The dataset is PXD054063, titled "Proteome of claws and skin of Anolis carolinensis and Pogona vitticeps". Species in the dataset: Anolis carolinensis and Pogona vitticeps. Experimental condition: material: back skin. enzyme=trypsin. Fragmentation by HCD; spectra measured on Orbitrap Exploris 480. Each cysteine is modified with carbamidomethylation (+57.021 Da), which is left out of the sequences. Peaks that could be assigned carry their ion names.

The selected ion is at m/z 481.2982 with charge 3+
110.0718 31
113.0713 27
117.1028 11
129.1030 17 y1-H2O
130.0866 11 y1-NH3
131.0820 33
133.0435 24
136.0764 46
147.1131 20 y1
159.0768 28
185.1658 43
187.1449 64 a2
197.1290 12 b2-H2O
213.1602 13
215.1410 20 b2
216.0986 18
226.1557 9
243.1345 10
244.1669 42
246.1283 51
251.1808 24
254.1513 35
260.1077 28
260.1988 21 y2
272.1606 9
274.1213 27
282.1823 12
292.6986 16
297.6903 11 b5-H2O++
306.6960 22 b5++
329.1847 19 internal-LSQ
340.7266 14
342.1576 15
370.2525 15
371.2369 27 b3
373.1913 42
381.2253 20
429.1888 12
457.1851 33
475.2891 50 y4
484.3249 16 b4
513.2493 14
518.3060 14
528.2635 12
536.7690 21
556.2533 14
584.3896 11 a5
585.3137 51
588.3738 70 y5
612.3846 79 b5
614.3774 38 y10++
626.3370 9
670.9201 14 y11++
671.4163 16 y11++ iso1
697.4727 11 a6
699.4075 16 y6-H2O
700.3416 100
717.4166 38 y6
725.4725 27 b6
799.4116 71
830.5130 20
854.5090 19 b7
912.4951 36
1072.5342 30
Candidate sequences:
- TLRIQLELSQIK: 99%
Mods: none | Calculated monoisotopic mass: 1440.8664 Da | Precursor mass error: +4.4 ppm | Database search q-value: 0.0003 | Measured neutral mass: 1440.873 Da